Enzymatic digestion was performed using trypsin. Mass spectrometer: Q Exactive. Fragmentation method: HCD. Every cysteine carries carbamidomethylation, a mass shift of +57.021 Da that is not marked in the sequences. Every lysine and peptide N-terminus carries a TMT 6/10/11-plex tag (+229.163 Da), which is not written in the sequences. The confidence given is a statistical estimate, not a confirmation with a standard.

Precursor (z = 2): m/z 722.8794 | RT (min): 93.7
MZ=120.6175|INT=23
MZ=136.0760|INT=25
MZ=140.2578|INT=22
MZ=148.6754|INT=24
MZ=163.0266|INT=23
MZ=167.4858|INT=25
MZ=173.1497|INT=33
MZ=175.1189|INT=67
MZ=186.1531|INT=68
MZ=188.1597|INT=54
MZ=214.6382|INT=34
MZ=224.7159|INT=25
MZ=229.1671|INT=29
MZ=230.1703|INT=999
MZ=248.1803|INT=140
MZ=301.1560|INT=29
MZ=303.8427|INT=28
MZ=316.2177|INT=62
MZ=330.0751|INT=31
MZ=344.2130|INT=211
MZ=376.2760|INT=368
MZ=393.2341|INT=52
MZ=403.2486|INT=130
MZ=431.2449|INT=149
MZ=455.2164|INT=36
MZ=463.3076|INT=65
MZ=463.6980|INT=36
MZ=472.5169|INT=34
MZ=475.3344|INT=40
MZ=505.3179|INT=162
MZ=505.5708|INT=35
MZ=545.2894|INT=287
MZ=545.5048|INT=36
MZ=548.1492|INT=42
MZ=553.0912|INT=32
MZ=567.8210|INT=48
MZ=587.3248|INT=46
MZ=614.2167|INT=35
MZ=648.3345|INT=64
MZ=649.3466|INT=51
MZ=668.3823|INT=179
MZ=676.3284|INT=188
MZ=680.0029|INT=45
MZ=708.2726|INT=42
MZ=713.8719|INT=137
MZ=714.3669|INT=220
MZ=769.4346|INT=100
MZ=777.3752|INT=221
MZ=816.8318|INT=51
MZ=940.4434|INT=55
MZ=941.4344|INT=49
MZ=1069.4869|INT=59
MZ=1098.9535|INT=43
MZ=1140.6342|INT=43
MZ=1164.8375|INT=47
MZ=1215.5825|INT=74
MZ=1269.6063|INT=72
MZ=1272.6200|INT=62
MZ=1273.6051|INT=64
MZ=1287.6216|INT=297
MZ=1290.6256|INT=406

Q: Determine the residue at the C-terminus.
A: Lysine [K].

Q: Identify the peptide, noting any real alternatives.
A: NSNMTYEK
P(correct): 0.99

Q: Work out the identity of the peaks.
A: y1 = 376.28 | y2 = 505.32 | y3 = 668.38 | y4 = 769.43 | b1 = 344.21 | b2 = 431.24 | b3 = 545.29 | b4 = 676.33 | b5 = 777.38 | b6 = 940.44 | b7 = 1069.49 | a1 = 316.22 | a2 = 403.25 | a4 = 648.33 | p-H2O²⁺ = 713.87 | p-NH3²⁺ = 714.37 | imm(Y) = 136.08 | whole tag = 230.17